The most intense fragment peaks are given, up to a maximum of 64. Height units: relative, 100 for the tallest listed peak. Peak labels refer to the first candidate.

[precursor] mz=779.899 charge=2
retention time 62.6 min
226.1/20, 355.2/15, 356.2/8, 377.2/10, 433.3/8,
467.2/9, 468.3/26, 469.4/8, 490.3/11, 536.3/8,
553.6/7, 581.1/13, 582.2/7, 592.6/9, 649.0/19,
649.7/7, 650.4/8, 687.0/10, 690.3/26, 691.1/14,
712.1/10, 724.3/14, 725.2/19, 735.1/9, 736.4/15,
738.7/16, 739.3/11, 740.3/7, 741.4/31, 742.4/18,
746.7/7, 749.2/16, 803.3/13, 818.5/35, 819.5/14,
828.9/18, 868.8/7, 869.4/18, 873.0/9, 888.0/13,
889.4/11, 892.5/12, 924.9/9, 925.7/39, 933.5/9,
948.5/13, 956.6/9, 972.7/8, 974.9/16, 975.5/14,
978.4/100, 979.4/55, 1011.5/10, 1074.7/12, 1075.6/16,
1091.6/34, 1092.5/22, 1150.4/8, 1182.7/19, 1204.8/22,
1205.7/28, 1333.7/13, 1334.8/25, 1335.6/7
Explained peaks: 226.1 b2; 355.2 b3; 377.2 y3; 468.3 b4; 469.4 b4 isotope; 490.3 y4; 690.3 y6; 724.3 b6-NH3; 741.4 b6; 742.4 b6 isotope; 818.5 y8; 819.5 y8 isotope; 869.4 b8; 978.4 y9; 979.4 y9 isotope; 1091.6 y10; 1092.5 y10 isotope; 1182.7 b11; 1204.8 y11; 1333.7 y12
Likeliest peptide: PQELLC[Carbamidomethyl]GASLISDR
Probability: 0.99
Modified residues: carbamidomethylation on C6
Formula: C65H111N19O23S
Calculated mass: 1557.7821 Da
Matched intensity: 48%
Cleavages seen: 8 of 13
Precursor neutral mass: 1557.783 Da
Termini: one end was not made by the enzyme

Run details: The specimen is from Homo sapiens. Conditions of this sample: material: blood plasma, immunodepleted of 14 abundant proteins. The digesting enzyme was trypsin. Setup: LTQ Orbitrap Elite, CID. Fragment masses are of low resolution, good to about 0.5 m/z.